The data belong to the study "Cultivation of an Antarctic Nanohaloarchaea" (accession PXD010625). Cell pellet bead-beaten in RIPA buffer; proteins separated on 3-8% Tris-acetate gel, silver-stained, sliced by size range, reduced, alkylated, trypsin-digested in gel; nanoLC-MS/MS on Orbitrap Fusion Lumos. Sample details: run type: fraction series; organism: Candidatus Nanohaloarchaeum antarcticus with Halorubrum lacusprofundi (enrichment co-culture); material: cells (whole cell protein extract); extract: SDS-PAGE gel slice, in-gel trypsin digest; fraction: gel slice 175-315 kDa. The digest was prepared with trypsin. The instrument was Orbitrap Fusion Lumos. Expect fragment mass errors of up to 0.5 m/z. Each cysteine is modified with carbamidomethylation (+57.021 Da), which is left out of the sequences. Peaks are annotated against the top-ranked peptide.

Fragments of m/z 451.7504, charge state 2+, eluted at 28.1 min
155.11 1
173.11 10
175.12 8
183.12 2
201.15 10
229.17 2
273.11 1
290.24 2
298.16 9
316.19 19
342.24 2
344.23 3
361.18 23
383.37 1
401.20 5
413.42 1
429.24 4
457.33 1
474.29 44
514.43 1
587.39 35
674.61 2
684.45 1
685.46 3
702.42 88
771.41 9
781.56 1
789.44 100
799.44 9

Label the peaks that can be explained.
789.44  y7
702.42  y6
474.29  y4
587.39  y5
361.18  y3
316.19  b3
173.11  a2
201.15  b2
298.16  b3-H2O
771.41  y7-H2O
175.12  y1
401.20  a4
429.24  b4
344.23  y3-NH3
685.46  y6-NH3
183.12  b2-H2O
290.24  y2

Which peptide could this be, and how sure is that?
LSDLIADR [confident]

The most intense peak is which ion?
m/z 789.44: y7, the last 7 residues (SDLIADR), charge 1+.

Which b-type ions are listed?
b2, b3 and b4.

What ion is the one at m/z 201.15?
mz=201.15; ion=b2; description=the first 2 residues (LS), charge 1+

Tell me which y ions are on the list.
y1, y2, y3, y4, y5, y6 and y7.